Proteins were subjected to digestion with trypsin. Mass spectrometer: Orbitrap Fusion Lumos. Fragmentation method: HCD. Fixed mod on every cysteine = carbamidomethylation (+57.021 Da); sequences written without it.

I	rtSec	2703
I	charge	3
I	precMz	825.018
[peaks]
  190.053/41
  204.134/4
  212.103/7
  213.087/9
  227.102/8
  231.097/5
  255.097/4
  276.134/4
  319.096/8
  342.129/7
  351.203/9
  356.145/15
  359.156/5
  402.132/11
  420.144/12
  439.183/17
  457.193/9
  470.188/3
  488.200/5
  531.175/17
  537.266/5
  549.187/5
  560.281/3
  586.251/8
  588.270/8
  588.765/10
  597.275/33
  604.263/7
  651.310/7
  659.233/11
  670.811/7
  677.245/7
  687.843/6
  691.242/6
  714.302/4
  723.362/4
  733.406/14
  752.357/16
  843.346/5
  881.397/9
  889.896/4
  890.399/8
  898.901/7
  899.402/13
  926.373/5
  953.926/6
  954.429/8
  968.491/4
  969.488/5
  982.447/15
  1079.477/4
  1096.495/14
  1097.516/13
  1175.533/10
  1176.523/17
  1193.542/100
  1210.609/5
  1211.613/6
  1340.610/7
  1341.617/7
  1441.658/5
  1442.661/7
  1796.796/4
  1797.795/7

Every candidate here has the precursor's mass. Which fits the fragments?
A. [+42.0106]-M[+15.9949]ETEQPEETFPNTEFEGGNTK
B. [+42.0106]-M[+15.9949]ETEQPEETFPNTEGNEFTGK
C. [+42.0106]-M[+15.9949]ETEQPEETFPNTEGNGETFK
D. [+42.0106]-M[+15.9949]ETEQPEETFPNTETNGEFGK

Option D. The counts of b and y ions that match are 16 for A, 17 for B, 16 for C and 20 for D.

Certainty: very high, 99%
Fragment matches: b1 at 190.053, y2 at 204.134, internal PN at 212.103, internal ET-H2O at 213.087, internal PE at 227.102, internal ET at 231.097, b2-CH4SO at 255.097, b2 at 319.096, y3 at 351.203, b3-CH4SO at 356.145, internal TEQ at 359.156, b3-H2O at 402.132, b3 at 420.144, internal PEET at 457.193, internal ETEQ at 488.200, b4-H2O at 531.175, y5 at 537.266, b4 at 549.187, y11-H2O²⁺ at 588.270, y11-NH3²⁺ at 588.765, y11²⁺ at 597.275, internal PEETF at 604.263, y6 at 651.310, b5-H2O at 659.233, y12²⁺ at 670.811, b5 at 677.245, y7 at 752.357, y8 at 881.397, y16-H2O²⁺ at 889.896, y16-H2O²⁺ isotope at 890.399, y16²⁺ at 898.901, y16²⁺ isotope at 899.402, y17-H2O²⁺ at 953.926, y17-H2O²⁺ isotope at 954.429, y9 at 982.447, y10 at 1096.495, y11-H2O at 1175.533, y11-NH3 at 1176.523, y11 at 1193.542, y12 at 1340.610, y12 isotope at 1341.617, y13 at 1441.658, y13 isotope at 1442.661, y16 at 1796.796, y16 isotope at 1797.795